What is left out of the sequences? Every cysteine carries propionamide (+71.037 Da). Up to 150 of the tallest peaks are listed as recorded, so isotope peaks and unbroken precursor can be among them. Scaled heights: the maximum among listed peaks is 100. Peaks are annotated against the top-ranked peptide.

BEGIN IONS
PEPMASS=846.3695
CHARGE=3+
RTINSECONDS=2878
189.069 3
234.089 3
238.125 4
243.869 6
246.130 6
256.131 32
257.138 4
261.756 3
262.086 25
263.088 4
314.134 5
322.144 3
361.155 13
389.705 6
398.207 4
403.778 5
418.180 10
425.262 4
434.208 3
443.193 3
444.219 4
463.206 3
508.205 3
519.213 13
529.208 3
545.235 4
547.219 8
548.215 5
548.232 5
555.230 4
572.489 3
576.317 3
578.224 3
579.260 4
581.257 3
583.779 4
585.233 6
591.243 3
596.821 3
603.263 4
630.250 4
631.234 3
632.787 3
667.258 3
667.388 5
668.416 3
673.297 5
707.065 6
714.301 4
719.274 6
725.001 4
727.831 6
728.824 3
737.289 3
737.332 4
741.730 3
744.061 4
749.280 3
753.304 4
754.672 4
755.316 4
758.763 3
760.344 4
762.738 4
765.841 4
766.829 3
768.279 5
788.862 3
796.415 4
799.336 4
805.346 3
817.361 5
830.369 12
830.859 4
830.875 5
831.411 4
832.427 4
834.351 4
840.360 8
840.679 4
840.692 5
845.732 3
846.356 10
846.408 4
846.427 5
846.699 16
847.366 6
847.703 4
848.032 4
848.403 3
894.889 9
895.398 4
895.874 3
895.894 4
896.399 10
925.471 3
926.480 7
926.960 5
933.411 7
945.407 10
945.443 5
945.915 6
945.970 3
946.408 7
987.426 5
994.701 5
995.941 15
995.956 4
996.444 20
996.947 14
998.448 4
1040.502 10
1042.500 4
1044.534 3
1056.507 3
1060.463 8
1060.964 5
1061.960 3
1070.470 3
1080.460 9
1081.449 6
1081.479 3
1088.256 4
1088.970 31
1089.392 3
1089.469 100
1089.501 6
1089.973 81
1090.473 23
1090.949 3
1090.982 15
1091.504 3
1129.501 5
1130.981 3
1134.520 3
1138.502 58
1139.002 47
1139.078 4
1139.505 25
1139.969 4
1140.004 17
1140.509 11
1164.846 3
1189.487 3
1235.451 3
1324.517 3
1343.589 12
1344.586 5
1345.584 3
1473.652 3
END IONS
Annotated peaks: 425.262 y3 | 667.388 y5 | 925.471 y7 | 1040.502 y8 | 1343.589 y10 | 830.369 y13++ | 894.889 y14++ | 945.407 y15++ | 995.941 y16++ | 1060.463 y17++ | 1088.970 y18++ | 1138.502 y19++ | 262.086 b2 | 361.155 b3 | 418.180 b4 | 547.219 b5 | 987.426 y16-NH3++ | 1080.460 y18-NH3++ | 1129.501 y19-H2O++ | 529.208 b5-H2O | 630.250 b6-H2O | 234.089 a2 | 840.360 precursor-H2O+++ | 263.088 b2 13C | 830.875 y13++ 13C | 840.692 precursor-H2O+++ 13C | 895.398 y14++ 13C | 895.894 y14++ 13C2 | 945.915 y15++ 13C | 996.444 y16++ 13C | 996.947 y16++ 13C2 | 1060.964 y17++ 13C | 1139.002 y19++ 13C | 1139.505 y19++ 13C2 | 1140.004 y19++ 13C3 | 1344.586 y10 13C | 1345.584 y10 13C2
Candidate sequences:
1. SCVGETTESTQCEDEELEHLR (confidence 0.99)
Modifications: only the fixed ones; Calculated monoisotopic mass: 2536.0694 Da; Error: +6.8 ppm; Bonds covered: 12 of 20; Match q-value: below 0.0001; From protein: Complement component C7 (C7, P10643); Species: Homo sapiens; Order not shown by the fragments: S1-C2, S9-Q11, C12-E13, L17-E18, H19-R21

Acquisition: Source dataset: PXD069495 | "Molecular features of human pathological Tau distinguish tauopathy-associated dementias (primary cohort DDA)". Biological source: Homo sapiens. Recorded for this sample: material: cerebral cortex; clinical group: Alzheimer disease; extract: sarkosyl-insoluble fraction. Digestion of the proteins employed trypsin. The peptides were measured on timsTOF Pro.